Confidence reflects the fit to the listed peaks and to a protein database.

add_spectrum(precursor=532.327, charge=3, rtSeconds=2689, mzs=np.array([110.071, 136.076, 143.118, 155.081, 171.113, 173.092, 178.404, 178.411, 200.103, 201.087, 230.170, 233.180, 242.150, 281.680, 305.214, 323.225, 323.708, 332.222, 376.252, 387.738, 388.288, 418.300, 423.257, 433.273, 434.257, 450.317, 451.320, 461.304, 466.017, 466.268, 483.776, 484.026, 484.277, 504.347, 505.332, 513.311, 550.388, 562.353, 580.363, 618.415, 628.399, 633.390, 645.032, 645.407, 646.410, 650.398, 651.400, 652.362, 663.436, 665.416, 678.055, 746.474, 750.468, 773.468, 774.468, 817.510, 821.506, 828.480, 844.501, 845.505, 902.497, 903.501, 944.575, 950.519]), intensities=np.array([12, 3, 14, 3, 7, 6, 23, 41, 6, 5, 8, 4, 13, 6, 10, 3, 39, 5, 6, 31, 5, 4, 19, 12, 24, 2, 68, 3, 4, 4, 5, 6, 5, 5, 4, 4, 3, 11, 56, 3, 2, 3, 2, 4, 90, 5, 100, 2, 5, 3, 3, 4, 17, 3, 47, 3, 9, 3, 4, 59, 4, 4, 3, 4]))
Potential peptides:
1. [+304.2071]-EVLQAVAEK[+304.2071] (0.99)
PTMs: a TMTpro tag on the N-terminus and a TMTpro tag on K9 | Molecular formula: C59[13C]14H125N13[15N]4O21 | Matched intensity: 66% | Cleavages seen: 7 of 8 | From protein: A-kinase anchor protein 12 (AKAP12, Q02952) | Species: Homo sapiens | Observed mass: 1593.959 Da | Specificity: one end was not made by the enzyme
Identified fragments:
- 143.118: int. AV-28
- 171.113: int. AV
- 173.092: int. AE-28
- 200.103: int. QA
- 201.087: int. AE
- 242.150: int. LQ
- 281.680: y2-18^2+
- 305.214: cleaved tag
- 434.257: b1
- 451.320: y1
- 505.332: a2
- 562.353: y2-18
- 580.363: y2
- 618.415: a3
- 628.399: b3-18
- 633.390: y3-18
- 646.410: b3
- 651.400: y3
- 746.474: a4
- 750.468: y4
- 774.468: b4
- 817.510: a5
- 821.506: y5
- 828.480: b5-17
- 845.505: b5
- 944.575: b6

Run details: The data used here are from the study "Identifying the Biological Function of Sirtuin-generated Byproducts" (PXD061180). Source organism: Homo sapiens. Sample conditions: strain: HCT116; material: cell lysate; extract: soluble fraction after 48-58 °C heat gradient; multiplexed treatments: water control, O-acetyl-ADP-ribose, ADP-ribose, nicotinamide, NAD, AMP (1 mM each). Protease used: trypsin. The peptide ions were fragmented by HCD; the mass spectrometer was Orbitrap Fusion Lumos.